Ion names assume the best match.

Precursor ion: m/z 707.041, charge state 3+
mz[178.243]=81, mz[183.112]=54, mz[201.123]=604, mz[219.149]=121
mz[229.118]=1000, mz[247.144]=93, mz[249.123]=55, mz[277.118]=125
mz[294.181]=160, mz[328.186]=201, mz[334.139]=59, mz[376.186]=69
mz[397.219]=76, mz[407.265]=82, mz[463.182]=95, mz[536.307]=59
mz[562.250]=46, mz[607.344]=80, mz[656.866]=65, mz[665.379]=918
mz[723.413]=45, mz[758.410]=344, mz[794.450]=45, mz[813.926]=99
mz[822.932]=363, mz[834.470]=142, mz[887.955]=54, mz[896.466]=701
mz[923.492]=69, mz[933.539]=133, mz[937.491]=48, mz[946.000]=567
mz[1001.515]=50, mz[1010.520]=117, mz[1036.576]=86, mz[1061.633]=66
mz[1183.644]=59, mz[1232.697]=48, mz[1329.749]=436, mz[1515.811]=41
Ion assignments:
ion	m/z
a2	201.123
internal-VF-CO	219.149
b2	229.118
internal-VF	247.144
internal-FE-CO	249.123
internal-FE	277.118
y2	294.181
b3	328.186
internal-FEG	334.139
internal-EVF	376.186
internal-PGNK	397.219
y3	407.265
internal-FEGE	463.182
y4	536.307
y5	607.344
y12-NH3++	656.866
y12++	665.379
y14++	758.410
y15-H2O++	813.926
y15++	822.932
y7	834.470
y16-NH3++	887.955
y16++	896.466
y8	933.539
y17-NH3++	937.491
y17++	946.000
y18-H2O++	1001.515
y18++	1010.520
y9	1061.633
y11	1232.697
y12	1329.749
y14	1515.811
Proposed sequence: VEVFEGEPGNKVNLAELFK (0.99)
PTMs: none
Molecular formula: C97H151N23O30
Theoretical neutral mass: 2118.0997 Da
Backbone bonds with an ion: 14 of 18
Source protein: Peroxiredoxin-5, mitochondrial (PRDX5, P30044)
Position in protein: 65-83
Organism: Homo sapiens
Precursor neutral mass: 2118.101 Da
Termini: one end was not made by the enzyme
Order not fixed by the main ion series: G6-E7, G9-N10, N13-L14, F18-K19

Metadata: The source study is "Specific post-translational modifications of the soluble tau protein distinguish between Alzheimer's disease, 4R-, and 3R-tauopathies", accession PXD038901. Organism of origin: Homo sapiens. Recorded for this sample: material: post mortem brain cortex. enzyme=trypsin. The instrument in this experiment was Orbitrap Fusion Lumos; ions were fragmented by HCD.